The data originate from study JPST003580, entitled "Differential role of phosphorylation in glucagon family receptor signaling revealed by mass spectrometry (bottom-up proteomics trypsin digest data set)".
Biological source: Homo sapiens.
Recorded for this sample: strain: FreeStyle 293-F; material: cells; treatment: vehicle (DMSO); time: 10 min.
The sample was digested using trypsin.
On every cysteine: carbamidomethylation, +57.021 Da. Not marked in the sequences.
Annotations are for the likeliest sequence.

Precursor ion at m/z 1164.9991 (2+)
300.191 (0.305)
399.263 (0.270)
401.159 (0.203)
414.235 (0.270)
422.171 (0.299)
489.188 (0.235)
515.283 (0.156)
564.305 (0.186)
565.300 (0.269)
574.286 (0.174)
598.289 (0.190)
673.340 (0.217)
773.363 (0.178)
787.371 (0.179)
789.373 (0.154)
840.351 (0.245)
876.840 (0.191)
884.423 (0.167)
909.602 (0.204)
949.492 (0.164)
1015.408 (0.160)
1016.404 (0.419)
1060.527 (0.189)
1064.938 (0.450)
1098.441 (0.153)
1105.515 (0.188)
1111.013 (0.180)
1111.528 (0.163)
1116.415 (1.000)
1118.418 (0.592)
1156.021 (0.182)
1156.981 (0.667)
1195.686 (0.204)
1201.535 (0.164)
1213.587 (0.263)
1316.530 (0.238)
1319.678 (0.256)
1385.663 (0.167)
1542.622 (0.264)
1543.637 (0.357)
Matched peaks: {"422.171": "y3", "1116.415": "y9", "1316.530": "y11", "1542.622": "y13", "1015.408": "y17++", "1064.938": "y18++", "300.191": "b3", "399.263": "b4", "673.340": "b6", "787.371": "b7", "884.423": "b8", "1213.587": "b11", "1543.637": "y13 iso1"}
Peptide call: TVVVNCNPETVSTDFDECDK
Assignment confidence: 0.90
Lower-ranked matches: none close
Error: -2.1 ppm; Cleavages seen: 9 of 19; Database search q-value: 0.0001; Source protein: Carbamoyl-phosphate synthase [ammonia], mitochondrial (CPS1, P31327); Residues: 1010-1029